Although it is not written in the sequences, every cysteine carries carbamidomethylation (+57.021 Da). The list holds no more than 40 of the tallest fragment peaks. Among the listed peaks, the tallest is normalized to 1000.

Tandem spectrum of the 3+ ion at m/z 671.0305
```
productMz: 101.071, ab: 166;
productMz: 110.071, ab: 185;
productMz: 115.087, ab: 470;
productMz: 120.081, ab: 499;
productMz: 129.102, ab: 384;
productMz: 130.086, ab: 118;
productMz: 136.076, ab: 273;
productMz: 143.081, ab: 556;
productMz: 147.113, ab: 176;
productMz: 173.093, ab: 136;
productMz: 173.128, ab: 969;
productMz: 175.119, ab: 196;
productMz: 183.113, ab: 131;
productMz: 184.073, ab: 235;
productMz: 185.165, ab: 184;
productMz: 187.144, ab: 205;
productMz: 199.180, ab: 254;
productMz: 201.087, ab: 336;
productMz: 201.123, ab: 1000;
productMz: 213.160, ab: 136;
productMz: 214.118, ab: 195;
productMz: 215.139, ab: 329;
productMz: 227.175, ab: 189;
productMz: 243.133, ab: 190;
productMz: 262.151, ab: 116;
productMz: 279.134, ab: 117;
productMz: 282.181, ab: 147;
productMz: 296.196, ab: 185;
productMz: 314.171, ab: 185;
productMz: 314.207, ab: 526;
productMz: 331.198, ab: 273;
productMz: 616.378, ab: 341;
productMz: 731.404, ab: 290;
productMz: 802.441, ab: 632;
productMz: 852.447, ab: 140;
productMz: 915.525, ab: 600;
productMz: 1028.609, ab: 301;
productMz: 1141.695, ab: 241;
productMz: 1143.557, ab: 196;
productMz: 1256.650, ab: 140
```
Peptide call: AAAELVTVLGSFYETKPSK - high
Mods: none
Formula: C92H147N21O29
Theoretical neutral mass: 2010.0674 Da
Precursor error: +1.1 ppm
Bond coverage: 7 of 18
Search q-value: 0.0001
Protein's organism: Neurospora crassa
Neutral mass: 2010.070 Da
Matched peaks:
```
productMz: 101.071, ab: 166, ann: ?;
productMz: 110.071, ab: 185, ann: ?;
productMz: 115.087, ab: 470, ann: a2;
productMz: 120.081, ab: 499, ann: imm F;
productMz: 129.102, ab: 384, ann: y1-H2O;
productMz: 130.086, ab: 118, ann: y1-NH3;
productMz: 136.076, ab: 273, ann: imm Y;
productMz: 143.081, ab: 556, ann: b2;
productMz: 147.113, ab: 176, ann: y1;
productMz: 173.093, ab: 136, ann: ?;
productMz: 173.128, ab: 969, ann: ?;
productMz: 175.119, ab: 196, ann: ?;
productMz: 183.113, ab: 131, ann: ?;
productMz: 184.073, ab: 235, ann: ?;
productMz: 185.165, ab: 184, ann: ?;
productMz: 187.144, ab: 205, ann: ?;
productMz: 199.180, ab: 254, ann: ?;
productMz: 201.087, ab: 336, ann: ?;
productMz: 201.123, ab: 1000, ann: ?;
productMz: 213.160, ab: 136, ann: ?;
productMz: 214.118, ab: 195, ann: b3;
productMz: 215.139, ab: 329, ann: ?;
productMz: 227.175, ab: 189, ann: ?;
productMz: 243.133, ab: 190, ann: ?;
productMz: 262.151, ab: 116, ann: ?;
productMz: 279.134, ab: 117, ann: ?;
productMz: 282.181, ab: 147, ann: ?;
productMz: 296.196, ab: 185, ann: LVT-H2O internal;
productMz: 314.171, ab: 185, ann: y3-NH3;
productMz: 314.207, ab: 526, ann: LVT internal;
productMz: 331.198, ab: 273, ann: y3;
productMz: 616.378, ab: 341, ann: ?;
productMz: 731.404, ab: 290, ann: ?;
productMz: 802.441, ab: 632, ann: ?;
productMz: 852.447, ab: 140, ann: y7;
productMz: 915.525, ab: 600, ann: ?;
productMz: 1028.609, ab: 301, ann: ?;
productMz: 1141.695, ab: 241, ann: ?;
productMz: 1143.557, ab: 196, ann: y10;
productMz: 1256.650, ab: 140, ann: y11
```

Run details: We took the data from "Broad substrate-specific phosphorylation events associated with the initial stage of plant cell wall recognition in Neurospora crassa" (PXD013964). Sample organism: Neurospora crassa. Conditions of this sample: strain: FGSC 2489; genotype: wild type; medium: Vogel's salts, pre-grown on 2% sucrose; treatment: glucomannodextrins; dose: 2 mM; time: 2 minute. Digestion: trypsin. Instrument = Q Exactive.